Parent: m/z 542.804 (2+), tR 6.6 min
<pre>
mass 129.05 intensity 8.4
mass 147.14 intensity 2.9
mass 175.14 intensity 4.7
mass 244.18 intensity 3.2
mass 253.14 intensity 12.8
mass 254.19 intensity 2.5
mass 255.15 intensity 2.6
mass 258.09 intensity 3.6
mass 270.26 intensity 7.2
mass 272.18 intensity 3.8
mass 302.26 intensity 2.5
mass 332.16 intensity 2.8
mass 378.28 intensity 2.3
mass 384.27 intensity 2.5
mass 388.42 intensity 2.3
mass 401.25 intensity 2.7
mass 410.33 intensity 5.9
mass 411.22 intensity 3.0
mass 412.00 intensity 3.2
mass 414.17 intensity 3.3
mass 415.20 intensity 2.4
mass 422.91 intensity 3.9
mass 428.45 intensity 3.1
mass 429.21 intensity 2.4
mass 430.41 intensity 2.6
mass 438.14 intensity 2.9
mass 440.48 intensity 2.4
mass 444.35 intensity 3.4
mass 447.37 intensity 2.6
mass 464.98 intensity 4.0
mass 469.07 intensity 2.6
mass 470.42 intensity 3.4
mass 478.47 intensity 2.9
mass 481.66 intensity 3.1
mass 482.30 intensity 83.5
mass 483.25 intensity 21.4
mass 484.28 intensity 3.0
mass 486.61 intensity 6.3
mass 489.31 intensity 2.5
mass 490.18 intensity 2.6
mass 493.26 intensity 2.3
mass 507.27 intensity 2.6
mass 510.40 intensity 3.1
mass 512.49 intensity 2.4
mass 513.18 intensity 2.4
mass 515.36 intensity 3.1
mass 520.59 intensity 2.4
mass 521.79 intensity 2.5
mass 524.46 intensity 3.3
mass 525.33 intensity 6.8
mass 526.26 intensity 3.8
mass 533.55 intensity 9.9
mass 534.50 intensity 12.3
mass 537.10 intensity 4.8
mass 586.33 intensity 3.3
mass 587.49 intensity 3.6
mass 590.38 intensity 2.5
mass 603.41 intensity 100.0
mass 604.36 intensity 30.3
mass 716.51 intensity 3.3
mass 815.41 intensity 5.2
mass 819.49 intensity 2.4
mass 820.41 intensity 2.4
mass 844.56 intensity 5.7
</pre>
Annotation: 175.14 y1 +R; 272.18 y2 +P; 603.41 y5 +PPH; 815.41 y7 +PD; 270.26 b2 +IR; 482.30 b4 +PD; 255.15 y2-NH3; 489.31 y4-NH3; 586.33 y5-NH3; 253.14 b2-NH3; 533.55 precursor-H2O++; 483.25 b4 13C; 604.36 y5 13C
Ranking:
  IRPDPPHPR	almost certain, 99%
Modifications: none | Molecular formula: C48H77N17O12 | Share of listed intensity explained: 62% | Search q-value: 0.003 | Protein: Cell adhesion molecule 3 (CADM3, Q8N126) | Location: 237-245 | Observed mass: 1083.593 Da

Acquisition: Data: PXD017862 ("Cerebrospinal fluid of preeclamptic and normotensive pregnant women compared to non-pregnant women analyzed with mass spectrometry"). The sample was prepared from Homo sapiens. The digestion used trypsin. Which instrument and fragmentation? Orbitrap Fusion Lumos and HCD. Expect fragment mass errors of up to 0.5 m/z.